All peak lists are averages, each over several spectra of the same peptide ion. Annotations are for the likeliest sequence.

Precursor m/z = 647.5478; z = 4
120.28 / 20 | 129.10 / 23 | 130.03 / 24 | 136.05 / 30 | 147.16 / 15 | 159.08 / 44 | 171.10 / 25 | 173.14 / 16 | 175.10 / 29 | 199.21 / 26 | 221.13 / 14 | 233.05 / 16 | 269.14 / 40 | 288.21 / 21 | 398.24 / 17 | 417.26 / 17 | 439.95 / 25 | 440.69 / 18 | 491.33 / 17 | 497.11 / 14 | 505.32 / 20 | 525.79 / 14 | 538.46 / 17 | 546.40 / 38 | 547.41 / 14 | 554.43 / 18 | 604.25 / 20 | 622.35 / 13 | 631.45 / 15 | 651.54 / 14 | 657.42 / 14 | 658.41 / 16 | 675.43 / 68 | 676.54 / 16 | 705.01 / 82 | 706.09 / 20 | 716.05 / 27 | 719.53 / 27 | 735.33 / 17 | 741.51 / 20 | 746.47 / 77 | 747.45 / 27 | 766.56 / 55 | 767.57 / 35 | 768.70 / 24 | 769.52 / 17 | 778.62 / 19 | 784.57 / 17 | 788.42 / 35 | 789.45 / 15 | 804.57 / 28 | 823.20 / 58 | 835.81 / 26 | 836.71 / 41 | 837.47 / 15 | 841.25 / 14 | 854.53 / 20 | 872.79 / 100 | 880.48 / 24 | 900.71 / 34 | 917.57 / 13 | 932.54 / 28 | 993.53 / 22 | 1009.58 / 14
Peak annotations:
- 175.10: y(1)
- 288.21: y(2)
- 417.26: y(3)
- 546.40: y(4)
- 675.43: y(5)
- 788.42: y(6)
- 917.57: y(7)
- 854.53: y(14)++
- 622.35: b(5)
- 880.48: b(7)
- 440.69: b(7)++
- 993.53: b(8)
- 525.79: b(9)++
- 554.43: b(10)++
- 705.01: b(12)++
- 778.62: b(13)++
- 835.81: b(14)++
- 900.71: b(15)++
- 657.42: y(5)-H2O
- 604.25: b(5)-H2O
- 120.28: Imm-F
- 159.08: Imm-W
- 547.41: y(4) 13C
- 676.54: y(5) 13C
- 789.45: y(6) 13C
Peptide call: VNRDHEEIGGWDFDELEEELR
Reliability: confident, 99%
Residues whose order the peaks leave open: V1-H5, W11-D12

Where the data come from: Sampled organism(s): Zea mays. MS2 fragmentation method: HCD. MS2 resolution: low (0.5 m/z tolerance).